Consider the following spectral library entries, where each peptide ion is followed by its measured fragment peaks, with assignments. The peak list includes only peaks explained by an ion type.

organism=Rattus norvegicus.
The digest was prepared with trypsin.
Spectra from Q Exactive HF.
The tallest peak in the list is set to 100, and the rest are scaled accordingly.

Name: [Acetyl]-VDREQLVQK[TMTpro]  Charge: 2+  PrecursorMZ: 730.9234
-----
(305.214; 1.8) "tag ion"
(396.185; 1.1) "b(3)-NH3"
(413.214; 2.0) "b(3)"
(451.319; 4.7) "y(1)"
(525.230; 4.0) "b(4)-NH3"
(542.257; 2.2) "b(4)"
(562.351; 1.5) "y(2)-NH3"
(579.378; 5.2) "y(2)"
(653.288; 2.2) "b(5)-NH3"
(670.314; 1.3) "b(5)"
(678.447; 4.4) "y(3)"
(721.918; 1.6) "p-H2O^2+"
(755.404; 1.6) "a(6)"
(766.372; 1.9) "b(6)-NH3"
(783.398; 1.7) "b(6)"
(791.530; 2.5) "y(4)"
(854.472; 1.7) "a(7)"
(882.466; 2.4) "b(7)"
(919.588; 1.1) "y(5)"
(982.530; 1.4) "a(8)"
(1010.524; 3.9) "b(8)"
(1204.732; 6.6) "y(7)"
(1460.837; 100.0) "p"
-----
Confidence: confident

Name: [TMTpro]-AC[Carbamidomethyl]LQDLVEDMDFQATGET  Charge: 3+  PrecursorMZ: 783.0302
-----
(120.065; 8.8) "y(1)"
(120.081; 17.8) "immonium F"
(159.076; 7.7) "int(TG)"
(187.071; 7.6) "int(GE)"
(201.123; 4.9) "int(DL-CO)"
(229.118; 4.5) "int(DL)"
(231.098; 6.6) "y(2)-H2O"
(244.093; 11.0) "int(QD)"
(247.075; 3.3) "int(DM)"
(276.134; 5.4) "int(FQ)"
(288.119; 10.9) "y(3)-H2O"
(305.215; 4.1) "tag ion"
(344.145; 3.3) "int(VED)"
(348.257; 5.8) "a(1)"
(357.176; 4.9) "int(LQD)"
(362.101; 4.4) "int(DMD)"
(376.252; 12.3) "b(1)"
(508.286; 3.5) "a(2)"
(536.282; 48.7) "b(2)"
(621.371; 4.3) "a(3)"
(649.366; 39.4) "b(3)"
(777.425; 18.5) "b(4)"
(875.425; 6.7) "b(5)-NH3"
(892.451; 100.0) "b(5)"
(1005.536; 30.9) "b(6)"
(1104.604; 14.2) "b(7)"
(1348.673; 3.8) "b(9)"
-----
Confidence: confident

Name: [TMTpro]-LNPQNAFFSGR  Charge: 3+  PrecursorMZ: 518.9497
-----
(120.081; 20.9) "immonium F"
(158.092; 8.2) "y(1)-NH3"
(175.119; 7.4) "y(1)"
(226.119; 17.2) "int(PQ)"
(302.146; 5.5) "y(3)-NH3"
(305.214; 9.9) "tag ion"
(319.172; 8.1) "y(3)"
(333.156; 4.0) "int(NAF)"
(340.161; 5.1) "int(NPQ)"
(390.303; 9.7) "a(1)"
(418.298; 30.6) "b(1)"
(449.214; 4.0) "y(4)-NH3"
(466.241; 23.7) "y(4)"
(504.347; 9.0) "a(2)"
(532.341; 100.0) "b(2)"
(613.309; 34.0) "y(5)"
(629.394; 11.4) "b(3)"
(684.346; 25.3) "y(6)"
(740.426; 5.3) "b(4)-NH3"
(757.452; 6.1) "b(4)"
(781.362; 10.4) "y(7)-NH3"
(798.389; 55.3) "y(7)"
(909.421; 14.9) "y(8)-NH3"
(926.447; 6.2) "y(8)"
(942.533; 3.9) "b(6)"
(1006.474; 5.4) "y(9)-NH3"
-----
Confidence: confident

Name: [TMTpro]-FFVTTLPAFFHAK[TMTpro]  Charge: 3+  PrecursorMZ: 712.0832
-----
(110.071; 51.6) "immonium H"
(120.081; 34.9) "immonium F"
(141.102; 9.6) "int(PA-CO)"
(169.097; 20.9) "int(PA)"
(285.135; 9.7) "int(FH)"
(305.215; 14.8) "tag ion"
(316.166; 16.4) "int(PAF)"
(451.320; 63.8) "y(1)"
(452.283; 26.0) "b(1)"
(522.357; 93.6) "y(2)"
(599.352; 53.9) "b(2)"
(600.293; 7.7) "int(PAFFH)"
(659.416; 100.0) "y(3)"
(698.420; 57.8) "b(3)"
(781.457; 34.0) "b(4)-H2O"
(799.468; 35.8) "b(4)"
(806.486; 37.5) "y(4)"
(882.505; 86.2) "b(5)-H2O"
(900.515; 58.9) "b(5)"
(953.553; 19.6) "y(5)"
(985.605; 8.8) "a(6)"
(995.590; 50.0) "b(6)-H2O"
(1013.600; 57.8) "b(6)"
(1024.591; 13.3) "y(6)"
(1121.643; 79.9) "y(7)"
(1181.691; 11.7) "b(8)"
(1436.823; 8.1) "y(10)"
(2134.243; 27.0) "p"
-----
Confidence: confident